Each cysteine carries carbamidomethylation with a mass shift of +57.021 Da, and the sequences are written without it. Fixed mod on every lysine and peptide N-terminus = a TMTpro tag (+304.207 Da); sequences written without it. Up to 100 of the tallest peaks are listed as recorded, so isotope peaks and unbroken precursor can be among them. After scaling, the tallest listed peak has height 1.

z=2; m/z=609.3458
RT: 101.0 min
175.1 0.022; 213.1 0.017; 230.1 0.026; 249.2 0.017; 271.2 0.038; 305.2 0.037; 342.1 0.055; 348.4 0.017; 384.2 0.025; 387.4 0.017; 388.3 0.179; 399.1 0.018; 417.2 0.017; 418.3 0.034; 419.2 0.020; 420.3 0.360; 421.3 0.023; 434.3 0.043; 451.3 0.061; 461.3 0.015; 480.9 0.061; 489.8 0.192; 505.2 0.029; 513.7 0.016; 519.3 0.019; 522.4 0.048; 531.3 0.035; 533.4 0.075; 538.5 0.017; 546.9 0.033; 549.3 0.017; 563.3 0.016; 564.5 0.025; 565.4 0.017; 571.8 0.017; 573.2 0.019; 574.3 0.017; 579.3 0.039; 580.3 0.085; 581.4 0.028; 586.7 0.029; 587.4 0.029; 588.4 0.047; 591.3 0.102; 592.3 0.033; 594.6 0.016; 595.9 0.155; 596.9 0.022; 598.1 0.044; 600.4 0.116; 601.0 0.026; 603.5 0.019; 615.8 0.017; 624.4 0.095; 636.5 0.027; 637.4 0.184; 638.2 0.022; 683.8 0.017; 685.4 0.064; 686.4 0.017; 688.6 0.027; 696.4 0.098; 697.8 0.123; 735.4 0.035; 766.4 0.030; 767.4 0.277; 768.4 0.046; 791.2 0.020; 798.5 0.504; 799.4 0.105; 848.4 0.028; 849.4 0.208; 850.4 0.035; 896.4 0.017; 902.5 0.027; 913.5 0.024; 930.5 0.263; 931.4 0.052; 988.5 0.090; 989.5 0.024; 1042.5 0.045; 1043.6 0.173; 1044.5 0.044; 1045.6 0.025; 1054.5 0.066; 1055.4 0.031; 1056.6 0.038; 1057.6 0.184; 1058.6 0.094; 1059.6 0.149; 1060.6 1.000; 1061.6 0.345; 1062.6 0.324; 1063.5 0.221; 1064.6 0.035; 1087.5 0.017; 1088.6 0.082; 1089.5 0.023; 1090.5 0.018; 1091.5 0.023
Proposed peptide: DIYAYLR (confidence 0.99)
Modifications: only the fixed ones | Formula: C51[13C]7H89N11[15N]2O15 | Mass error: -0.5 ppm | Backbone bonds with an ion: 6 of 6 | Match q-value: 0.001 | Source protein: G2/mitotic-specific cyclin-B1 (CCNB1, P14635) | Position in protein: 173-179 | Neutral mass: 1216.677 Da | Order not fixed by the main ion series: none
Fragment ions:
m/z 175.1: y1
m/z 271.2: y2-NH3
m/z 420.3: b1
m/z 421.3: b1+i
m/z 434.3: y3-NH3
m/z 451.3: y3
m/z 522.4: y4
m/z 533.4: b2
m/z 600.4: precursor-H2O²⁺
m/z 685.4: y5
m/z 686.4: y5+i
m/z 696.4: b3
m/z 767.4: b4
m/z 768.4: b4+i
m/z 798.5: y6
m/z 799.4: y6+i
m/z 902.5: a5
m/z 930.5: b5
m/z 931.4: b5+i
m/z 1043.6: b6
m/z 1044.5: b6+i

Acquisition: The sample originates from Homo sapiens. Conditions of this sample: strain: HEK293; material: streptavidin pulldown of cell lysate; extract: biotinylated proteins (BASU proximity labelling, streptavidin enrichment); mixed conditions: ZIKV sfRNA-BoxB or control RNA motif, Zika virus or mock infection. The peptides result from digestion with trypsin. Acquired on Q Exactive HF with CID. Fragment tolerance: 0.5 m/z.